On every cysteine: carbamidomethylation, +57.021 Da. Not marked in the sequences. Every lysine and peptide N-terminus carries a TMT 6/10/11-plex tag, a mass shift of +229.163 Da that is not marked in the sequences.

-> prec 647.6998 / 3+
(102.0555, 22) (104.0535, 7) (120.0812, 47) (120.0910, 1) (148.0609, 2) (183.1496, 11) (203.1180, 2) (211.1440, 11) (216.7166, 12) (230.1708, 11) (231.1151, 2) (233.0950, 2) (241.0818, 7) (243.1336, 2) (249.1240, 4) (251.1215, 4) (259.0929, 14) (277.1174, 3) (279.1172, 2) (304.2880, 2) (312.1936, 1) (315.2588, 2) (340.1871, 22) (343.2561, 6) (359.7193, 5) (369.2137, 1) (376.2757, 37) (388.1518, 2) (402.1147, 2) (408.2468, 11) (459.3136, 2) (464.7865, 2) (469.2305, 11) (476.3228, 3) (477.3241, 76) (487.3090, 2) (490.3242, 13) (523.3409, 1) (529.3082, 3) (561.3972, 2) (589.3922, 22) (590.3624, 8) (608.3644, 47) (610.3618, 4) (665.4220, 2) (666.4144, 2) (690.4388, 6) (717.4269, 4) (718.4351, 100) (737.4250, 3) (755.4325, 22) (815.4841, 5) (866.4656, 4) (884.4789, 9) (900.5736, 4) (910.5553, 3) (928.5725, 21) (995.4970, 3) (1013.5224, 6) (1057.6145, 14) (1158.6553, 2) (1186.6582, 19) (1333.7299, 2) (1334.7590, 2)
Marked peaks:
376.2757,y1
477.3241,y2
608.3644,y3
755.4325,y4
884.4789,y5
1013.5224,y6
343.2561,b1
490.3242,b2
589.3922,b3
718.4351,b4
815.4841,b5
928.5725,b6
1057.6145,b7
1186.6582,b8
1333.7299,b9
459.3136,y2-H2O
737.4250,y4-H2O
369.2137,y4-H2O^2
866.4656,y5-H2O
910.5553,b6-H2O
315.2588,a1
561.3972,a3
690.4388,a4
900.5736,a6
1158.6553,a8
183.1496,internal PL-CO
211.1440,internal PL
233.0950,internal MT
241.0818,internal EE-H2O
243.1336,internal LE
249.1240,internal EF-CO
251.1215,internal FM-CO
259.0929,internal EE
277.1174,internal EF
279.1172,internal FM
340.1871,internal EPL
469.2305,internal EPLE
102.0555,imm(E)
104.0535,imm(M)
120.0812,imm(F)
230.1708,tag ion
Candidate peptides:
1. LFVEPLEEFMTK (near certain)
Theoretical neutral mass: 1940.0735 Da
Precursor mass error: +2.1 ppm
Explained intensity: 89%
Precursor neutral mass: 1940.078 Da

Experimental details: The sample was obtained from Rattus norvegicus. The sample: material: adenohypophysis; multiplexed conditions: negative control and GnRH (gonadorelin) treated. The protein sample was treated with trypsin for digestion. Instrument: Q Exactive HF; fragmentation: HCD.